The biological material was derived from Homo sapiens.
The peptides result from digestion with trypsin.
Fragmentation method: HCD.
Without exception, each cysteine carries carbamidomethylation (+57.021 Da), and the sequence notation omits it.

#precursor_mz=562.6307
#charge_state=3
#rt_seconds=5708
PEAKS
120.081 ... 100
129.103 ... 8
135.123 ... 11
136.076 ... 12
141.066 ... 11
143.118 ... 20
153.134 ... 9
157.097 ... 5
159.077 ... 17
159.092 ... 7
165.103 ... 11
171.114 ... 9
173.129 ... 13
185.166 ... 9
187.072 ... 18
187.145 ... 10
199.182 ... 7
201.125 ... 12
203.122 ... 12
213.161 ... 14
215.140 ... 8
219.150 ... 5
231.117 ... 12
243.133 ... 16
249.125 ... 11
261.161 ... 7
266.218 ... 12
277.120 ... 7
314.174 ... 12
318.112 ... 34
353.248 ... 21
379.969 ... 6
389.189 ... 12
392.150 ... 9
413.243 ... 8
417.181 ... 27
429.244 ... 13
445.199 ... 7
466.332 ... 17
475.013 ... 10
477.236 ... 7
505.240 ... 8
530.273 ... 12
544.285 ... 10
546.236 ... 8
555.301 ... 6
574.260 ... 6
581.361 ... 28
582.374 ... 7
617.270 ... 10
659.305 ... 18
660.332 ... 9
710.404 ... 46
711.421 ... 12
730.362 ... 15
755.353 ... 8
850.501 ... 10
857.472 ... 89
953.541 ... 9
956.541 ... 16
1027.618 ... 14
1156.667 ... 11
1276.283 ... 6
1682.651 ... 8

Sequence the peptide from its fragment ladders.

The 3+ precursor ion, m/z 562.6307, has neutral mass 1684.870 Da.

y series, C-terminal end first, starting from the mass of water plus a proton (19.018):
y1 153.134: +134.116 = K(+6.02)
y2 266.218: +113.084 = L/I
y3 353.248: +87.030 = S
y4 466.332: +113.084 = L/I
y5 581.361: +115.029 = D
y6 710.404: +129.043 = E
y7 857.472: +147.068 = F
y8 956.541: +99.069 = V
Beyond the last y ion, up to the whole peptide (MH+): 729.34 = unidentified residues

The b series is read from the N-terminus and starts from a proton (1.007):
b(n) 187.072: +186.065 = possibly W, or A + D, or E + G (order not shown)
b(n) 318.112: +131.040 = M
b(n) 417.181: +99.069 = V
b(n) 530.273: +113.092 = L/I
b(n) 659.305: +129.032 = E

From b 659.305, y 956.541 and the neutral mass: 71.04 = A

Putting the steps together: <gap 186.065>MVLEAVFEDLSLK[Label:13C(6)]. This is not a full sequence. Each L may be isoleucine.

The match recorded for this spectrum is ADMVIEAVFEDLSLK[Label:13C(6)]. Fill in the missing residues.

AD accounts for the 186.065 gap (calc. 186.064).
Total: 1684.869 Da calculated, 1684.870 Da from the precursor.

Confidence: high
Annotation: y1 (153.134), y2 (266.218), y3 (353.248), y4 (466.332), y5 (581.361), y6 (710.404), y7 (857.472), y7^2+ (429.244), y8 (956.541), b2 (187.072), b3 (318.112), b4 (417.181), b5 (530.273), b6 (659.305), y1-H2O (135.123), a2 (159.077), a4 (389.189), internal AV-CO (143.118), internal AV (171.114), internal LS-CO (173.129), internal VI-CO (185.166), internal LS (201.125), internal MV-CO (203.122), internal VI (213.161), internal IE-CO (215.140), internal MV (231.117), internal IE (243.133), internal FE-CO (249.125), internal FE (277.120), internal IEA (314.174), internal FED (392.150), internal VIEA (413.243), internal EDLS (445.199), imm F (120.081), y5 isotope (582.374)